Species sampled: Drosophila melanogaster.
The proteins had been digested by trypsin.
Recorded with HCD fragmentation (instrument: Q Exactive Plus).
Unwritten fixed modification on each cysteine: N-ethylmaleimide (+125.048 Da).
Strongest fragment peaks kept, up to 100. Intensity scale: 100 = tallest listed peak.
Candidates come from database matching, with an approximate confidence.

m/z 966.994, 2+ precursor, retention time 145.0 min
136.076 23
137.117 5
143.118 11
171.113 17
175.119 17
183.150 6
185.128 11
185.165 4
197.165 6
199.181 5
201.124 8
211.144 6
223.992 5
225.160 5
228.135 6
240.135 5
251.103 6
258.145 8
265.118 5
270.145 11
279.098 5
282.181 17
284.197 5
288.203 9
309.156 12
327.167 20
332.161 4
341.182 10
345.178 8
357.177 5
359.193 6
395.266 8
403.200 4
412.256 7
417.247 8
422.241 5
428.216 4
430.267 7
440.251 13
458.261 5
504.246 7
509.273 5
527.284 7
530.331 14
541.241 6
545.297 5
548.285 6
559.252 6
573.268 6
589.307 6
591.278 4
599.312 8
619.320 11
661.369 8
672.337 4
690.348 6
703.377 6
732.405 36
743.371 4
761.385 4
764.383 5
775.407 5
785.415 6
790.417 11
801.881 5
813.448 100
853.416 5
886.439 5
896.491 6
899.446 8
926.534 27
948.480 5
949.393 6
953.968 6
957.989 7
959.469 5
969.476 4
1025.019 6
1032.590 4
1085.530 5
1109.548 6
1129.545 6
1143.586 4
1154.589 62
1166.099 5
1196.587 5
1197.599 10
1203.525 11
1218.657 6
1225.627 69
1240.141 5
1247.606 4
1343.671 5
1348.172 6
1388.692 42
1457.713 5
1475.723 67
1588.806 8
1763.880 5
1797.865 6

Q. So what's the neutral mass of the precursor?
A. A neutral mass of 1931.973 Da follows from (m/z − 1.00728) × 2.

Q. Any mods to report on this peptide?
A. No, none to report.

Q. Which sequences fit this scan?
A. AVSSLSYACLPADLEIR 99%

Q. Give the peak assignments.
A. 136.076 immonium Y | 143.118 a2 | 171.113 b2 | 175.119 y1 | 183.150 internal-LP-CO | 201.124 internal-SL | 211.144 internal-LP | 240.135 b3-H2O | 251.103 internal-SY | 258.145 b3 | 282.181 internal-LPA | 288.203 y2 | 327.167 b4-H2O | 345.178 b4 | 417.247 y3 | 430.267 a5 | 440.251 b5-H2O | 458.261 b5 | 527.284 b6-H2O | 530.331 y4 | 545.297 b6 | 690.348 b7-H2O | 761.385 b8-H2O | 813.448 y7 | 926.534 y8 | 957.989 parent-H2O++ | 1154.589 y9 | 1225.627 y10 | 1388.692 y11 | 1457.713 y12-H2O | 1475.723 y12 | 1588.806 y13

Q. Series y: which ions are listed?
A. y1, y2, y3, y4, y7, y8, y9, y10, y11, y12 and y13.

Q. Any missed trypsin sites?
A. No, none.

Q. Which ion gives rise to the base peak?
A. m/z: 813.448 | Ion: y7 | Description: the last 7 residues (PADLEIR), charge 1+

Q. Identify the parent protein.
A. NF-kappa-B inhibitor cactus (cact, Q03017), residues 342 to 358 (other genes whose proteins hold it: 1).